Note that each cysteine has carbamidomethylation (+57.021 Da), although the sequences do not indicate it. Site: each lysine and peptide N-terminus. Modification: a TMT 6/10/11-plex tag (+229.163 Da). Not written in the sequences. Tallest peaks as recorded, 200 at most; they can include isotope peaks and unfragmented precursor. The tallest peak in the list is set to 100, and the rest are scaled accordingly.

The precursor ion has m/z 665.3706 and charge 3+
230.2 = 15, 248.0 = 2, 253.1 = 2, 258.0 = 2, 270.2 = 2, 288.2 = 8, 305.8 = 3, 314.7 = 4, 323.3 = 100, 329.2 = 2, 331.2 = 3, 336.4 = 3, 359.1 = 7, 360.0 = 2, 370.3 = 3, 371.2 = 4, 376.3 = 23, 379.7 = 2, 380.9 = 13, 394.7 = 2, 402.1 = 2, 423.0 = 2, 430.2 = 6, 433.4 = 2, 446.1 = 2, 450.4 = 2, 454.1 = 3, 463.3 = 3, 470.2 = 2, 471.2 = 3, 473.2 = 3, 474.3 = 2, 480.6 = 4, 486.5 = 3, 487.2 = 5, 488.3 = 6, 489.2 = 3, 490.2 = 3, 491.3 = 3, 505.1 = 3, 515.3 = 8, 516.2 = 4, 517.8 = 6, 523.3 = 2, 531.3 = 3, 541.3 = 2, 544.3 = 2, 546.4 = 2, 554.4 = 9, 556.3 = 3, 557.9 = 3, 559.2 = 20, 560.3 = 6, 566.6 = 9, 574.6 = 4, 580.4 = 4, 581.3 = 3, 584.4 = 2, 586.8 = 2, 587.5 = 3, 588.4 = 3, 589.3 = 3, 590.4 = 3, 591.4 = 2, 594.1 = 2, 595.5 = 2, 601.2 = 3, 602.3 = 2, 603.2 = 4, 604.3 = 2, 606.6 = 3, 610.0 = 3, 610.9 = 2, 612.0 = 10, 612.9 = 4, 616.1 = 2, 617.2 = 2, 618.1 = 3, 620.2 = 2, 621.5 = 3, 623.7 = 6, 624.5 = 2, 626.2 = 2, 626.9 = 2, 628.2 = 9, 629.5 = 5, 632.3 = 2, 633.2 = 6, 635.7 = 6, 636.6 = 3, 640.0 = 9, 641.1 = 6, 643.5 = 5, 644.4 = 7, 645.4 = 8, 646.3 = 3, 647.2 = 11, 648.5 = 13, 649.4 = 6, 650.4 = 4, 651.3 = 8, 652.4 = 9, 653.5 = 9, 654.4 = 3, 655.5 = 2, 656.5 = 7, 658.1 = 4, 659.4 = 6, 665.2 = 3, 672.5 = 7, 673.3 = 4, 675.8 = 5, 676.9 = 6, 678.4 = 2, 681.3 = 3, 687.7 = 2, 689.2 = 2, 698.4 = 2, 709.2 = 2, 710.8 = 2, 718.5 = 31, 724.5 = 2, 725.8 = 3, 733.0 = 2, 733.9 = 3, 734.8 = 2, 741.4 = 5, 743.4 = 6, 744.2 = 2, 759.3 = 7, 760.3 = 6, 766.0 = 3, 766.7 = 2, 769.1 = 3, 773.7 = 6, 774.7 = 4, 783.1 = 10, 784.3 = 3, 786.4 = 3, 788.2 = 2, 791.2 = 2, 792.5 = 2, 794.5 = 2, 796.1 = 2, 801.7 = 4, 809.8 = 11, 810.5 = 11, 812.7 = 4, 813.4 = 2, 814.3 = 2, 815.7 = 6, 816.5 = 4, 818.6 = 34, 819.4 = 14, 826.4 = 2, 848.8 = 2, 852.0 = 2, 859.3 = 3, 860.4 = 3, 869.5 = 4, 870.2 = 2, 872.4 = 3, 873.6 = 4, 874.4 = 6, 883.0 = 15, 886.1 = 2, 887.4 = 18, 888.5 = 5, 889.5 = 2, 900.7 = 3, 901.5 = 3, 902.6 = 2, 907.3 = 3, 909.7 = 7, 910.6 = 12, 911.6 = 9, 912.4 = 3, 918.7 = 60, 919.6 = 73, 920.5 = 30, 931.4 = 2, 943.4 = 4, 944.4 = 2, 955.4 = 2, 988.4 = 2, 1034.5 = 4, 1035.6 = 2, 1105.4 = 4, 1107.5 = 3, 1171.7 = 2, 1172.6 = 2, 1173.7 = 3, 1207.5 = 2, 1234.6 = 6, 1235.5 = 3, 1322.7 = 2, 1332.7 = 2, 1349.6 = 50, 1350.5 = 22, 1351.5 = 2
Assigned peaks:
- 376.3: y1
- 645.4: y3
- 323.3: y3^2+
- 380.9: y4^2+
- 1107.5: y7
- 554.4: y7^2+
- 718.5: y10^2+
- 783.1: y11^2+
- 818.6: y12^2+
- 430.2: b2
- 559.2: b3
- 759.3: b5
- 887.4: b6
- 1034.5: b7
- 1105.4: b8
- 1234.6: b9
- 1349.6: b10
- 515.3: y2-NH3
- 516.2: y2-NH3 iso1
- 560.3: b3 iso1
- 646.3: y3 iso1
- 888.5: b6 iso1
- 1035.6: b7 iso1
- 1235.5: b9 iso1
- 1350.5: b10 iso1
Candidates, best first:
- EAELSQFAEDIRK [confident]
Modifications: only the fixed ones; Formula: C82[13C]8H146N20[15N]2O28; Calculated monoisotopic mass: 1993.0886 Da; Precursor mass error: +0.7 ppm; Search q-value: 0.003; Organism: Mus musculus; Neutral mass: 1993.090 Da; Termini: one end was not made by the enzyme; Stretches of unproven order: L4-S5, I11-R12

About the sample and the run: Species: Mus musculus. The proteins had been digested by trypsin. Instrument: Orbitrap Fusion Lumos, CID. The fragment scans are low resolution (about ±0.5 m/z).